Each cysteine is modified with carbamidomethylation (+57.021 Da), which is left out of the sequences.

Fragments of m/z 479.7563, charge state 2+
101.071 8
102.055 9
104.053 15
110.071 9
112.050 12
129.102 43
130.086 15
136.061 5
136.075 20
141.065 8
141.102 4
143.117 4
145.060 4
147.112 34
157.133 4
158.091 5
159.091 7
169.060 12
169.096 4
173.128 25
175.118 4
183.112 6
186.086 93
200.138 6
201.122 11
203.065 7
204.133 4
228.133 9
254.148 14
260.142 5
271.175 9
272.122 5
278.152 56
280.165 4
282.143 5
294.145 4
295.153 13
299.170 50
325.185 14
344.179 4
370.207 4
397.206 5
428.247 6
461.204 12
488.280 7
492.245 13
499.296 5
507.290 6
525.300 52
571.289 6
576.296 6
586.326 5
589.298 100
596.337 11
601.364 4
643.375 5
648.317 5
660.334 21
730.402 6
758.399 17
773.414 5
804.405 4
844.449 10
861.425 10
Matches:
1. ANLAPPTM(+15.99)K [about even, 60%]
2. ANLAPP(+15.99)TMK [less likely, 35%]
From protein: Actin, cytoplasmic-like (LOC116301916, A0A6P8IJM9) | Observed mass: 957.498 Da
Marked peaks for the first candidate:
101.071 8 n/a
102.055 9 n/a
104.053 15 immonium M
110.071 9 n/a
112.050 12 n/a
129.102 43 y1-H2O
130.086 15 y1-NH3
136.061 5 n/a
136.075 20 n/a
141.065 8 n/a
141.102 4 AP-CO internal
143.117 4 n/a
145.060 4 n/a
147.112 34 y1
157.133 4 n/a
158.091 5 a2
159.091 7 n/a
169.060 12 b2-NH3
169.096 4 AP internal
173.128 25 n/a
175.118 4 n/a
183.112 6 n/a
186.086 93 b2
200.138 6 NL-CO internal
201.122 11 n/a
203.065 7 n/a
204.133 4 n/a
228.133 9 NL internal
254.148 14 n/a
260.142 5 n/a
271.175 9 a3
272.122 5 n/a
278.152 56 n/a
280.165 4 n/a
282.143 5 b3-NH3
294.145 4 y2
295.153 13 y5 2+
299.170 50 b3
325.185 14 n/a
344.179 4 n/a
370.207 4 b4
397.206 5 n/a
428.247 6 y4-CH4SO
461.204 12 n/a
488.280 7 n/a
492.245 13 y4
499.296 5 n/a
507.290 6 n/a
525.300 52 y5-CH4SO
571.289 6 y5-H2O
576.296 6 n/a
586.326 5 n/a
589.298 100 y5
596.337 11 y6-CH4SO
601.364 4 n/a
643.375 5 n/a
648.317 5 n/a
660.334 21 y6
730.402 6 n/a
758.399 17 n/a
773.414 5 y7
804.405 4 n/a
844.449 10 n/a
861.425 10 n/a

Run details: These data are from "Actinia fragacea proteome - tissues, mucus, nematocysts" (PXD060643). The sample was obtained from Actinia fragacea. Experimental condition: extract: SDT buffer protein extract, trypsin digest. Digestion: trypsin. Instrument | Q Exactive HF.